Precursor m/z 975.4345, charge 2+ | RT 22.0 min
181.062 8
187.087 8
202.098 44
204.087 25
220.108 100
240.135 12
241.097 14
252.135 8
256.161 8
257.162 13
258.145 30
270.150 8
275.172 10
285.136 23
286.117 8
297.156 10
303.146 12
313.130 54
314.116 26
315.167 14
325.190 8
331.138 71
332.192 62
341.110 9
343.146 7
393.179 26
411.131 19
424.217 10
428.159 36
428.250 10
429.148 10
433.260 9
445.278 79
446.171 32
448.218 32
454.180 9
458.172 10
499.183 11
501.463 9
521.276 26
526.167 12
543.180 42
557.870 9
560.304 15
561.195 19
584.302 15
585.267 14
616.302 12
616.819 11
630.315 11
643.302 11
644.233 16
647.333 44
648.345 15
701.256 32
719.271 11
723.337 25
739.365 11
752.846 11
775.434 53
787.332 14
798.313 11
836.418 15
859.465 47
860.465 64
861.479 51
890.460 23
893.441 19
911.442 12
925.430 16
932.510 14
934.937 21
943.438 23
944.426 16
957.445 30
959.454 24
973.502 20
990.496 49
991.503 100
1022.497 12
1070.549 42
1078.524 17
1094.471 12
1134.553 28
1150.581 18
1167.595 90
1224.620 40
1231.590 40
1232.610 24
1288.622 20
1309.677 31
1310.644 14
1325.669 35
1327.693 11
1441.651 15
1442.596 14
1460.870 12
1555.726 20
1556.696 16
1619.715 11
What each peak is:
y2 +QK: 275.172
y3 +G: 332.192
y4 +L: 445.278
y5 +D: 560.304
y6 +S: 647.333
y7 +K: 775.434
y8 +D: 890.460
y10 +PM(ox): 1134.553
y11 +P: 1231.590
y11++: 616.302
y12 +G: 1288.622
y14++ +DT: 752.846
y15 +D: 1619.715
b2 +W(ox)Q: 331.138
b3 +D: 446.171
b4 +D: 561.195
b6 +TG: 719.271
y2-H2O: 257.162
y2-NH3: 258.145
y3-NH3: 315.167
y4-NH3: 428.250
y6-NH3: 630.315
y9-CH4SO: 973.502
y10-CH4SO: 1070.549
y11-CH4SO: 1167.595
y11-CH4SO++: 584.302
y12-CH4SO: 1224.620
y13-CH4SO: 1325.669
y15-CH4SO: 1555.726
b2-H2O: 313.130
b2-NH3: 314.116
b3-H2O: 428.159
b3-NH3: 429.148
b4-H2O: 543.180
b5-H2O: 644.233
b6-H2O: 701.256
b7-H2O: 798.313
a2: 303.146
precursor-CH4SO++: 943.438
internal GPP: 252.135
internal PPM(ox)DK: 585.267
Match: W(ox)QDDTGPPM(ox)DKSDLGQK (confidence 65%)
Neutral mass: 1948.854 Da

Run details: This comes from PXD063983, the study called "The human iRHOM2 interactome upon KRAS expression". Species sampled: Homo sapiens. Conditions of this sample: material: cells (anti-HA immunoprecipitate); genotype: HA-iRhom2 wild type; treatment: KRAS G12V expression; medium: DMEM high glucose with 10% FBS; extract: anti-HA pull-down, on-bead tryptic digest. The digesting enzyme was trypsin. Fragmentation was carried out by HCD, with Q Exactive as the instrument.